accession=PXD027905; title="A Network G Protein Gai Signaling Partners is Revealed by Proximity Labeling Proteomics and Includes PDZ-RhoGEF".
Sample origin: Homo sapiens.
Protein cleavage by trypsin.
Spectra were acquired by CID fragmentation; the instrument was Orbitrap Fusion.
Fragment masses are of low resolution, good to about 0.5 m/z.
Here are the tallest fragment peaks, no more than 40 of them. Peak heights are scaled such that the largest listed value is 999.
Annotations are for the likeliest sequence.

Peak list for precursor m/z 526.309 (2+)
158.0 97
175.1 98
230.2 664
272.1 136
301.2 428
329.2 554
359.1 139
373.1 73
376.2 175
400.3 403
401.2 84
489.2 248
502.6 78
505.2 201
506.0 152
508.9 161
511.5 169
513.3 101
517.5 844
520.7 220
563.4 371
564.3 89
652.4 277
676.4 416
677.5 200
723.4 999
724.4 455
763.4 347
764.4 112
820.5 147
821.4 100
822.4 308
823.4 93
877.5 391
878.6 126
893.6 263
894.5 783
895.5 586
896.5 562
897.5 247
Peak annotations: 175.1 [y1 +R]; 376.2 [y4 +SGG]; 489.2 [y5 +L]; 652.4 [y6 +Y]; 723.4 [y7 +A]; 329.2 [b1 +(+229.16)-V]; 400.3 [b2 +A]; 563.4 [b3 +Y]; 676.4 [b4 +L]; 763.4 [b5 +S]; 820.5 [b6 +G]; 877.5 [b7 +G]; 158.0 [y1-NH3]; 272.1 [y3-NH3]; 359.1 [y4-NH3]; 301.2 [a1]; 517.5 [prec-H2O^2]; 401.2 [b2+i]; 564.3 [b3+i]; 677.5 [b4+i]; 724.4 [y7+i]; 764.4 [b5+i]; 821.4 [b6+i]; 878.6 [b7+i]
Best hit: (+229.16)-VAYLSGGR
Posterior probability: 99%
Modifications: a TMT 6/10/11-plex tag on the N-terminus | Monoisotopic mass: 1050.6025 Da | Intensity explained: 61% | Bond coverage: 7 of 7 | Protein: Triple functional domain protein (TRIO, O75962) | Position in protein: 73-80 | Species: Homo sapiens | Observed mass: 1050.603 Da | Order not shown by the fragments: none